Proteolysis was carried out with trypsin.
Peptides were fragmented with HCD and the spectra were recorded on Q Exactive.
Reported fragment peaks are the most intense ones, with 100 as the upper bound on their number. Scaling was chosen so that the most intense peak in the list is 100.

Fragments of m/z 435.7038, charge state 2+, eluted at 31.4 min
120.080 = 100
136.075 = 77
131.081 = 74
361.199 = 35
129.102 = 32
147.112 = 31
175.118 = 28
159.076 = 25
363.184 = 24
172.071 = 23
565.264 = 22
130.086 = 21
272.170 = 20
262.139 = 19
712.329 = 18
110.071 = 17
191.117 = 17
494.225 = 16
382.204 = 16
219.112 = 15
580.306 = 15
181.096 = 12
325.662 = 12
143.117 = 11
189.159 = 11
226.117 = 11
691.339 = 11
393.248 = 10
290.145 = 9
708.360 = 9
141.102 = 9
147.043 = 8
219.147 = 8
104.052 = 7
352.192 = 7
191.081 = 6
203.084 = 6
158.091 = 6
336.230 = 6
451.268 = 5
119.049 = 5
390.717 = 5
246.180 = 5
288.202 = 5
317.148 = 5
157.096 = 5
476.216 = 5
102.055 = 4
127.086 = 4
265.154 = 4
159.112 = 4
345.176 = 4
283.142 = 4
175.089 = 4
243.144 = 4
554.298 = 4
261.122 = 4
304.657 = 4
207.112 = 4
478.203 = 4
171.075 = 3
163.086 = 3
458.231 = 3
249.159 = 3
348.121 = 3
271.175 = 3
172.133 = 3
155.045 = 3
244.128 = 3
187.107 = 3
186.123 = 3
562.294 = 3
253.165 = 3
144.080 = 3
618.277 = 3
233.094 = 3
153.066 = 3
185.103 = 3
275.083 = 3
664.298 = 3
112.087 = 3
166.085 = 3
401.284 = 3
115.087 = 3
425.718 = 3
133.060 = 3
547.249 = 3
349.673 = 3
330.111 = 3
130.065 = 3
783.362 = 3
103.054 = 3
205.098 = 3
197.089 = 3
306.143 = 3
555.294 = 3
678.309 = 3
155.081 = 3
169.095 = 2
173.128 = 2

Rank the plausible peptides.
SAFAMTDK [confident, 99%]

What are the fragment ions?
imm(M) (104.052); imm(F) (120.080); y1-H2O (129.102); y1-NH3 (130.086); a2 (131.081); y1 (147.112); b2 (159.076); y2-H2O (244.128); y2 (262.139); b3 (306.143); internal MTD-H2O (330.111); y3-H2O (345.176); internal MTD (348.121); y3 (363.184); y4-H2O (476.216); y4 (494.225); y5-H2O (547.249); y5 (565.264); y6 (712.329); y7 (783.362)

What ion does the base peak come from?
m/z 120.080 is assigned as imm(F), that is, the immonium ion of phenylalanine.

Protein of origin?
Acyl-CoA dehydrogenase (DASC09_033330, A0AAV5QMK2, Saccharomycopsis crataegensis), residues 158 to 165.

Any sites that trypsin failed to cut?
It has none.